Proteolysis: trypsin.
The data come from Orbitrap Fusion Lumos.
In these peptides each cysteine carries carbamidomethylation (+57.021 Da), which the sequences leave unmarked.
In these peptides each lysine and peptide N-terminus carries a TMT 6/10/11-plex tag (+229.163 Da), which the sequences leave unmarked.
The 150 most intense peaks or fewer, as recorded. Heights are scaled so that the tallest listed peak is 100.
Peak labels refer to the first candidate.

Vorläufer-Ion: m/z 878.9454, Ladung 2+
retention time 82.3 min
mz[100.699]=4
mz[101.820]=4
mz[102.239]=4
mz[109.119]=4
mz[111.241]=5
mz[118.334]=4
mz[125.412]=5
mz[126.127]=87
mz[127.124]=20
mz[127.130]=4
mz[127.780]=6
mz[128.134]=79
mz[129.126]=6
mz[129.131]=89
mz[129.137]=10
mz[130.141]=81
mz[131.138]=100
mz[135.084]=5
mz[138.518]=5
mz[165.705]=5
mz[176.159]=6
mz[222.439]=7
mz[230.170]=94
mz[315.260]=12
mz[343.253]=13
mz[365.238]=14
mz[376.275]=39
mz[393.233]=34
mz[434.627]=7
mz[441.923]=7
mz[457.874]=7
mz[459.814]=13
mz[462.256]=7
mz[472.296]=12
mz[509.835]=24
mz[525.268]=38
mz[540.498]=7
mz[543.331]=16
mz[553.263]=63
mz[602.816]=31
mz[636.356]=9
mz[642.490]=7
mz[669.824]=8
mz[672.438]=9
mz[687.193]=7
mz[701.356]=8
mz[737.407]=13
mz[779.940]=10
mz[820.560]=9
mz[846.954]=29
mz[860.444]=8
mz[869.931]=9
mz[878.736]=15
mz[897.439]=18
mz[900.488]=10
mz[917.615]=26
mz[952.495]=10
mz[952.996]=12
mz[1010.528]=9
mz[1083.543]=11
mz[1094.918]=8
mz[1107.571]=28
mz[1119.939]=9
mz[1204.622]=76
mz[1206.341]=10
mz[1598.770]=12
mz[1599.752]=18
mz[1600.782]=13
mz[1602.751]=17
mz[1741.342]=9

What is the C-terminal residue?
K, lysine.

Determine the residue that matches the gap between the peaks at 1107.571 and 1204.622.
The gap amounts to 97.051; the matching residue is proline (P) at residue mass 97.053.

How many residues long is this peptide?
10 residues.

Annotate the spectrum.
376.275  y1 +K
636.356  y3 +ME
737.407  y4 +T
897.439  y5 +C
1010.528  y6 +L
1107.571  y7 +P
1204.622  y8 +P
602.816  y8 2+
393.233  b1 +Y
553.263  b2 +C
860.444  b5 +PPL
365.238  a1
525.268  a2
869.931  precursor-H2O 2+
230.170  tag ion
126.127  reporter
127.124  reporter
127.130  reporter
128.134  reporter
129.126  reporter
129.131  reporter
129.137  reporter
130.141  reporter
131.138  reporter

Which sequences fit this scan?
- YCPPLCTMEK 0.99

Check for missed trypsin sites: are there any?
None were missed.

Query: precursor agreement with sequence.
That is an error of -0.1 ppm, since the calculated m/z is 878.9455.

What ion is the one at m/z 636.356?
What appears at m/z 636.356 is y3, namely the last 3 residues (MEK), charge 1+.